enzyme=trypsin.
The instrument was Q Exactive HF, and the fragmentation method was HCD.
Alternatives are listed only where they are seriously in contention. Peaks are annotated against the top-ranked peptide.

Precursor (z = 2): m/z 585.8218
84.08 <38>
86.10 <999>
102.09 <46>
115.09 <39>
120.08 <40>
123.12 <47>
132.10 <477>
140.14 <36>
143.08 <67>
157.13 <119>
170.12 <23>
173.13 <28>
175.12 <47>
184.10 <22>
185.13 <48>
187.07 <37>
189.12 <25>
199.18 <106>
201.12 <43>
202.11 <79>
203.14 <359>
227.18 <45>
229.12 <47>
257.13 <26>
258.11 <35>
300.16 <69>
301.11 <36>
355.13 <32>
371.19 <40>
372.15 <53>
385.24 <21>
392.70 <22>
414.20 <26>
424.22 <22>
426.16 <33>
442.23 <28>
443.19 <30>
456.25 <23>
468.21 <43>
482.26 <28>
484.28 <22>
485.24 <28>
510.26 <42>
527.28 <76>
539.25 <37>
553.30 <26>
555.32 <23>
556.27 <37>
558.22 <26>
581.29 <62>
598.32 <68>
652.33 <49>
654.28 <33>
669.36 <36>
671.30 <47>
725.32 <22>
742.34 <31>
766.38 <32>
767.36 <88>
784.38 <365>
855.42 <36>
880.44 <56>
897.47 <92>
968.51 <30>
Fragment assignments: 132.10: y1+ | 203.14: y2+ | 227.18: b2+ | 456.25: b4+ | 527.28: b5+ | 598.32: b6+ | 669.36: b7+ | 784.38: b8+ | 897.47: b9+ | 968.51: b10+ | 185.13: y2-H2O+ | 484.28: y5-H2O+ | 555.32: y6-H2O+ | 510.26: b5-NH3+ | 581.29: b6-NH3+ | 652.33: b7-NH3+ | 767.36: b8-NH3+ | 880.44: b9-NH3+ | 199.18: a2+ | 115.09: int(AA-CO) | 143.08: int(AA) | 187.07: int(AD) | 201.12: int(LD-CO) | 229.12: int(LD) | 257.13: int(NAA) | 258.11: int(AAD) | 300.16: int(ADL) | 301.11: int(DNA) | 371.19: int(AADL) | 372.15: int(DNAA) | 414.20: int(LDNA) | 86.10: immonium L/I
Proposed peptides: {"LLDNAAADLAAI": "99%"}
Mods: none; Theoretical neutral mass: 1169.6292 Da; Precursor mass error: -0.1 ppm; Share of listed intensity explained: 75%; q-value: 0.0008; Termini: one end was not made by the enzyme; Order taken from the database: D3-N4